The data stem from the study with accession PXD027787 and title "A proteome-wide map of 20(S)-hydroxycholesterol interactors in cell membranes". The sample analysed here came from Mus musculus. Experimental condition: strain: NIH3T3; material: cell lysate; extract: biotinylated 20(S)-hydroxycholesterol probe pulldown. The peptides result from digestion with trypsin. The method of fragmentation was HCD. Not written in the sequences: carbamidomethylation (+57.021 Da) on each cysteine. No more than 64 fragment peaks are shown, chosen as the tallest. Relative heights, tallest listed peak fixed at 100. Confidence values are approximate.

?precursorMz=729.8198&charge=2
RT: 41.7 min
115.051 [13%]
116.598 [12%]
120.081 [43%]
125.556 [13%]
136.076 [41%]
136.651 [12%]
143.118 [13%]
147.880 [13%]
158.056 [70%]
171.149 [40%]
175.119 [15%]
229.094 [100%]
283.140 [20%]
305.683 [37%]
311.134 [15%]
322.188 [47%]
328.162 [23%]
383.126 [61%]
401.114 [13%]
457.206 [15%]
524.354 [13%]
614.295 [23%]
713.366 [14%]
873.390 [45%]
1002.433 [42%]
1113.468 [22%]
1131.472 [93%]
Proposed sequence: [+43.0058]-NAVEECVYEFR
Confidence: 90%
Alternatives: none
Mods: carbamylation on the N-terminus
Mass error: +0.4 ppm
Backbone bonds with an ion: 9 of 10
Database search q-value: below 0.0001
Taxon: Mus musculus
Measured neutral mass: 1457.625 Da
Residues the ladder does not order: Y8-E9
Explained peaks:
229.09  b2
1131.47  y8
158.06  b1
322.19  y2
873.39  y6
120.08  Imm-F
1002.43  y7
136.08  Imm-Y
328.16  b3
614.30  y4
1113.47  y8-H2O
175.12  y1
311.13  b3-NH3
457.21  b4
713.37  y5